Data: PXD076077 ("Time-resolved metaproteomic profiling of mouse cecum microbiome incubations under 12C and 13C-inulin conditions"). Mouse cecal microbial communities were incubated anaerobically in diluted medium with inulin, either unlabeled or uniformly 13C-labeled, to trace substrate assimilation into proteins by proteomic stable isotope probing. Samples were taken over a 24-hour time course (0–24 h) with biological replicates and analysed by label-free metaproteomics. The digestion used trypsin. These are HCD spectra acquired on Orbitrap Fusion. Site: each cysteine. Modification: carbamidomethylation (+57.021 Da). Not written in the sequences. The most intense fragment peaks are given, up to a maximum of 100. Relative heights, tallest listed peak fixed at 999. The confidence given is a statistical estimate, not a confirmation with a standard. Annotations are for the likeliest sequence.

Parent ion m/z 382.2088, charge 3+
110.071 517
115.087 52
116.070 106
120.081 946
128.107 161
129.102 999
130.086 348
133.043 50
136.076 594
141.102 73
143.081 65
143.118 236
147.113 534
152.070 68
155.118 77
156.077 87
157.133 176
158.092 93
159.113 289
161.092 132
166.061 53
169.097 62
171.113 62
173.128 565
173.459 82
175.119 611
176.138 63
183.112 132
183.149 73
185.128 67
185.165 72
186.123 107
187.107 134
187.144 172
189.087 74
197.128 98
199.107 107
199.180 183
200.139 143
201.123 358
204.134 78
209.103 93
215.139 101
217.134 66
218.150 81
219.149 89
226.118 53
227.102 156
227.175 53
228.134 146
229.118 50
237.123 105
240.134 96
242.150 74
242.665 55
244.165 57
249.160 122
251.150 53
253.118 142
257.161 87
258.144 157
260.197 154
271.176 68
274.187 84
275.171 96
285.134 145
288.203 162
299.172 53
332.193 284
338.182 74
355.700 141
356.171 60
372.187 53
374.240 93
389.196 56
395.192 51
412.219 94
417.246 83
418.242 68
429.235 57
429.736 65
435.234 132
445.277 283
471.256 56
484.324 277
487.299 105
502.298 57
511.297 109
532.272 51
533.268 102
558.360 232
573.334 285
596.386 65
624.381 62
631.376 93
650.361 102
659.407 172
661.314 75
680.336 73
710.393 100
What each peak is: {"110.07": "immonium H", "120.08": "immonium F", "129.10": "y1-H2O", "130.09": "y1-NH3", "147.11": "y1", "161.09": "a2", "189.09": "b2", "257.16": "y2-H2O", "258.14": "y2-NH3", "275.17": "y2", "299.17": "internal ALN", "355.70": "y6^2", "356.17": "internal FHA", "372.19": "y3-NH3", "429.24": "y7^2", "502.30": "y4", "573.33": "y5", "710.39": "y6"}
Leading candidate: TSVFHALNQK 99%
Molecular formula: C51H81N15O15
Calculated mass: 1143.6037 Da
Mass error: +0.8 ppm
Bond coverage: 7 of 9
Residues the ladder does not order: T1-S2, L7-N8